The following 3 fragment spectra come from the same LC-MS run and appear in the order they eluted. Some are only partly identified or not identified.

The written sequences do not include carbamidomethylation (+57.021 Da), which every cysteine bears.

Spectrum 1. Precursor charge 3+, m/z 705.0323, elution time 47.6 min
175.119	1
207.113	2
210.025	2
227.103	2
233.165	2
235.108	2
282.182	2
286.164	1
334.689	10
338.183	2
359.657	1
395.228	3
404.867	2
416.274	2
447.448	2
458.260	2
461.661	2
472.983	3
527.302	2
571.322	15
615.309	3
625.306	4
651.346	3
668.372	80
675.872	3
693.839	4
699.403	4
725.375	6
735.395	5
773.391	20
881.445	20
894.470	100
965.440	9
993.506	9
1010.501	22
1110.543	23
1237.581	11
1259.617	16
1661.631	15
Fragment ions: y1 = 175.119 | y5 = 571.322 | y5++ = 286.164 | y6 = 668.372 | y6++ = 334.689 | y8 = 894.470 | y10 = 1110.543 | y6-NH3 = 651.346 | b6-H2O = 615.309 | b8-H2O = 773.391 | a2 = 233.165 | internal PE = 227.103 | internal PAI = 282.182
Ranking:
1. LFEATAGTVIDTPEPPAIDR, probability 0.90
Calculated mass: 2112.0739 Da; Precursor mass error: +0.6 ppm; Intensity explained: 63%

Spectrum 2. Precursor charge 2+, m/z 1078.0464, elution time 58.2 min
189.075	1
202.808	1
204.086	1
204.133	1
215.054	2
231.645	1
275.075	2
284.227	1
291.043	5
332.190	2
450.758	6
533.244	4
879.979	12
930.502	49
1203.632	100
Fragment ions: y2 = 204.133 | y3 = 332.190 | y8 = 930.502 | y11 = 1203.632
Ranking:
1. GTNGSQFFITTAPTTWLQGK, probability 0.60
2. none of these, probability 0.40

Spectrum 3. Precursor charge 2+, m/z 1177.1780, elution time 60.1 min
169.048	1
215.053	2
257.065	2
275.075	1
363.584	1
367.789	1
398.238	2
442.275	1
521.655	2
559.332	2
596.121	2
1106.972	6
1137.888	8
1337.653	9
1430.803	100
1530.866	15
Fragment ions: y4 = 442.275 | y13 = 1430.803 | b4 = 398.238
Ranking:
1. IVANVVEVVPLDEPLPNLPVAR, probability 0.60
2. none of these, probability 0.40

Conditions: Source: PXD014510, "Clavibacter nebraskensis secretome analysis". Sample from Clavibacter nebraskensis NCPPB 2581. Secretomes of a highly aggressive and a weakly aggressive Clavibacter nebraskensis strain were compared after growth in host (corn) and non-host (tomato) xylem sap. The design crosses two strains with two xylem sap media, with biological replicates, analysed by bottom-up proteomics. Experimental condition: material: bacterial secretome; strain: DOAB232 (weakly aggressive); medium: tomato xylem sap (non-host). Cleaved with trypsin. The instrument was Q Exactive.